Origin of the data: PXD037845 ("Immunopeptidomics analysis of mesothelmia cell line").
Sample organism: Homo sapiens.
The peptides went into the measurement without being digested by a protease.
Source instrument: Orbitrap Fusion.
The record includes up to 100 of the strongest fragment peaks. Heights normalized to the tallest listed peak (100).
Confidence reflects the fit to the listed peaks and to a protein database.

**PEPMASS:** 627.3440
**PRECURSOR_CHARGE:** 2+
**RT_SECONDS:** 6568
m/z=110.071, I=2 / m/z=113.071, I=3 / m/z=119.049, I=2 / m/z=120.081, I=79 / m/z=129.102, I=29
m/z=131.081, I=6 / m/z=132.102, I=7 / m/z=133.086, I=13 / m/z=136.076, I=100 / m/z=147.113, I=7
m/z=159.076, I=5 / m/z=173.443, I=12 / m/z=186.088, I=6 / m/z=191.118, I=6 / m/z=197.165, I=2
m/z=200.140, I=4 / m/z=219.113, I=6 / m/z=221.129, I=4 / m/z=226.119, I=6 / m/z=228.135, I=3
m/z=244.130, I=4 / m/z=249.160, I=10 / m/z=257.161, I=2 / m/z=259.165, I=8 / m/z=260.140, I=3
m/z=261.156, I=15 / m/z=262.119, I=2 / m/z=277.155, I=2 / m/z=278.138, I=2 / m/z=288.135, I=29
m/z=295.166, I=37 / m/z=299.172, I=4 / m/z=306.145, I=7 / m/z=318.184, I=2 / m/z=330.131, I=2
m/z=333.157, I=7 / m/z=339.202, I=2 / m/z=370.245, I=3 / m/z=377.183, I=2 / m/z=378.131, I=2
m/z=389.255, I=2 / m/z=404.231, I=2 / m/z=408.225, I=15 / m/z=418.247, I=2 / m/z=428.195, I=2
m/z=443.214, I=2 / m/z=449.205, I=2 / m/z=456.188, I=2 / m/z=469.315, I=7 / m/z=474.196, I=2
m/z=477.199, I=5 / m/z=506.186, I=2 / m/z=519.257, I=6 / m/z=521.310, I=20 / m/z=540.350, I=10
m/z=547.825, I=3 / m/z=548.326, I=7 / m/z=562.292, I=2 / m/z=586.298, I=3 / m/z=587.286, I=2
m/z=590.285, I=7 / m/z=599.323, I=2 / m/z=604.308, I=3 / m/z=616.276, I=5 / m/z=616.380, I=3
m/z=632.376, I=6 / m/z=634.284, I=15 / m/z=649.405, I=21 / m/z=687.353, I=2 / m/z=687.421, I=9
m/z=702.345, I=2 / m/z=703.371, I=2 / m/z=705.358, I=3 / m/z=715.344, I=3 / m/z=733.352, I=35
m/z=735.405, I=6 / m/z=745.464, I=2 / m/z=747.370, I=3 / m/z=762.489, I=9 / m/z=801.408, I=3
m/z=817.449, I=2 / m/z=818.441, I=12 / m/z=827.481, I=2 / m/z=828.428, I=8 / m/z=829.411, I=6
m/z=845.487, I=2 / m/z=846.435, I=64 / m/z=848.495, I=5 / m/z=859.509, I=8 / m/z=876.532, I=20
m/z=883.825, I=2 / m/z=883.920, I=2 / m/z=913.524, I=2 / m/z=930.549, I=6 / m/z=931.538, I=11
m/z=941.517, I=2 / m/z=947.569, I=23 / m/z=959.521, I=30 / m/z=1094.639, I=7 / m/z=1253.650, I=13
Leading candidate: KQFDDVLIYL
Match confidence: 0.99
Modifications: none
Monoisotopic mass: 1252.6703 Da
Precursor mass error: +2.5 ppm
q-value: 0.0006
Protein: Intraflagellar transport protein 56 (IFT56, A0AVF1)
Protein positions: 373-382
Protein's organism: Homo sapiens
Precursor neutral mass: 1252.673 Da
Fragment ions:
y1 132.102
y2 295.166
b2 257.161
b3 404.231
b4 519.257
b5 634.284
b6 733.352
b7 846.435
b8 959.521
y2-18 277.155
b5-18 616.276
b6-18 715.344
b7-18 828.428
b7-17 829.411
b8-18 941.517
a6 705.358
a7 818.441
internal DDV 330.131
internal FDD 378.131
internal DDVL 443.214
internal FDDV 477.199
internal QFDD 506.186
F immonium 120.081
Y immonium 136.076
Probable second peptide in the scan: GTFANIKLFNK, charge 2, m/z 626.86; its peaks: y1 147.113, b2 159.076, y2 261.156, b3 306.145, b4 377.183, y3 408.225, y4 521.310, b6 604.308, y5 649.405, y6 762.489, b8 845.487, y7 876.532, y8 947.569, y9 1094.639